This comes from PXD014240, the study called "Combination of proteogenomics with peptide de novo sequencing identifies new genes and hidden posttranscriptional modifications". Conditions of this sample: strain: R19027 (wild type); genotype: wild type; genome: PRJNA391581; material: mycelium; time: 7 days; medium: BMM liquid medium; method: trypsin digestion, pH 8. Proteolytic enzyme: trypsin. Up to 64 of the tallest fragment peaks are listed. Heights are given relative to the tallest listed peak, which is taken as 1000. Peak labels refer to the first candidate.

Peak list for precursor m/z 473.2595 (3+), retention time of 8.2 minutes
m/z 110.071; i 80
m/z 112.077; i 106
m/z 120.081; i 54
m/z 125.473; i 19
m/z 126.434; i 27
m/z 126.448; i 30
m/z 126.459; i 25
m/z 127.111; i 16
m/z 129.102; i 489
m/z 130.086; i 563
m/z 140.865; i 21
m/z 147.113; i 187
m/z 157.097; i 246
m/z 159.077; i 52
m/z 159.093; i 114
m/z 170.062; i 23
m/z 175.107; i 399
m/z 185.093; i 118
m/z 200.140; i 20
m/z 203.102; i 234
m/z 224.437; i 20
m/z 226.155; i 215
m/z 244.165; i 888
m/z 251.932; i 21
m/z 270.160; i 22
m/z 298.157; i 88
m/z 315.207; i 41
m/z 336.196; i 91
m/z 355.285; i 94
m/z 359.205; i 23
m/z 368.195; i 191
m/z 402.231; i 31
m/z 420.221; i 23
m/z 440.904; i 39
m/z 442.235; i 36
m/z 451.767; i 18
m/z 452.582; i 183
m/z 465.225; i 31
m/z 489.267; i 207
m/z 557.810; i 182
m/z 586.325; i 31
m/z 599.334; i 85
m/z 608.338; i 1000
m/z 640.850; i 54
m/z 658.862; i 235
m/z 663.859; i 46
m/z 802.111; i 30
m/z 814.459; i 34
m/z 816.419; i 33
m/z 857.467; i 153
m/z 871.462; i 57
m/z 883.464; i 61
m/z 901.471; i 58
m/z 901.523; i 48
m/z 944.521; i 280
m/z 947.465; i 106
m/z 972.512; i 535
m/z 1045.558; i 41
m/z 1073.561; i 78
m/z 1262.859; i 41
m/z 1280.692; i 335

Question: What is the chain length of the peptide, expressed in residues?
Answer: Residue count: 14.

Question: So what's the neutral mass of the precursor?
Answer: The m/z less the proton mass (1.00728), all multiplied by 3, is 1416.757 Da.

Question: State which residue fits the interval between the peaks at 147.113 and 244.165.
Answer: The gap is 97.052, which matches proline (P), residue mass 97.053.

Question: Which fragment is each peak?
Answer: 147.113 (y1+), 244.165 (y2+), 402.231 (y4+), 489.267 (y5+), 857.467 (y9+), 557.810 (y11++), 608.338 (y12++), 658.862 (y13++), 203.102 (b2+), 816.419 (b8+), 129.102 (y1-H2O+), 130.086 (y1-NH3+), 226.155 (y2-H2O+), 599.334 (y12-H2O++), 185.093 (b2-H2O+), 175.107 (a2+), 159.077 (internal AS), 359.205 (internal TTR)

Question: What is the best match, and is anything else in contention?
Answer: TTTTRPASISSAPK
How sure: high, 99%